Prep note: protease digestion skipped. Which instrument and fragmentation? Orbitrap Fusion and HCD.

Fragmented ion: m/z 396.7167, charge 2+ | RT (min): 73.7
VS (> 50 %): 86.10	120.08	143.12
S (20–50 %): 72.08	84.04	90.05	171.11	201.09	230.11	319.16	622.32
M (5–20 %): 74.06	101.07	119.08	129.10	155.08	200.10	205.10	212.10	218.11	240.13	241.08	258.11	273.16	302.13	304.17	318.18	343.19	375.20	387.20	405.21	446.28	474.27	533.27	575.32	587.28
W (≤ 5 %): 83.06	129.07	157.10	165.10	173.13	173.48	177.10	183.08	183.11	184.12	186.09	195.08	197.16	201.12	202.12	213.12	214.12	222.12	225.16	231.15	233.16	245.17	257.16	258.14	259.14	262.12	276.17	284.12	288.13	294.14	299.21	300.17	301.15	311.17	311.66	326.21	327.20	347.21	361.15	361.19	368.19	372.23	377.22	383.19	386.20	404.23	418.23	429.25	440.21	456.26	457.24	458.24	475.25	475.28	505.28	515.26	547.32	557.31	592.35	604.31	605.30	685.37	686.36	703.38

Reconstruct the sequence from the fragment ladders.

For the precursor at m/z 396.7167 in charge state 2+, the neutral mass is 791.419 Da.

y series, C-terminal end first, starting from the mass of water plus a proton (19.018):
y1 90.05: +71.03 = A
y2 218.11: +128.06 = Q
y3 319.16: +101.05 = T
y4 418.23: +99.07 = V
y5 475.25: +57.02 = G
y6 622.32: +147.07 = F
From the last y ion up to MH+: 170.11 = possibly A + V, or G + L/I

b series from the N-terminal end, starting value H+ (1.007):
b2 171.11: +170.10 = possibly A + V, or G + L/I
b3 318.18: +147.07 = F
b4 375.20: +57.02 = G
b5 474.27: +99.07 = V
b6 575.32: +101.05 = T
b7 703.38: +128.06 = Q
From: last b ion; to: whole peptide (MH+ - H2O); difference: 71.04 = A

So far the sequence reads {170.10}FGVTQA, with masses in place of the unread parts.

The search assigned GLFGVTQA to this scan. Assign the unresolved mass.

Gap 170.10 -> GL (170.106)
The peptide's calculated mass is 791.418 Da.

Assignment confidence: very high
Ion assignments:
mz,ion
143.12,a2
120.08,Imm-F
86.10,Imm-L/I
84.04,Imm-Q-NH3
171.11,b2
90.05,y1
201.09,y2-NH3
72.08,Imm-V
622.32,y6
230.11,internal TQ
319.16,y3
446.28,a5
101.07,Imm-Q
302.13,y3-NH3
74.06,Imm-T
205.10,internal FG
474.27,b5
200.10,y2-H2O
375.20,b4
218.11,y2
129.10,internal GV-CO
318.18,b3
212.10,internal TQ-H2O
304.17,internal FGV
240.13,internal GVT-H2O
575.32,b6
405.21,internal FGVT
557.31,b6-H2O
157.10,internal GV
475.25,y5
703.38,b7
685.37,b7-H2O
605.30,y6-NH3
258.14,internal GVT
177.10,internal FG-CO
183.11,internal VT-H2O
547.32,a6
201.12,internal VT
347.21,a4
386.20,internal GVTQ
604.31,y6-H2O
300.17,b3-H2O
301.15,y3-H2O
202.12,internal TQ-CO
456.26,b5-H2O
173.13,internal VT-CO
418.23,y4
457.24,y5-H2O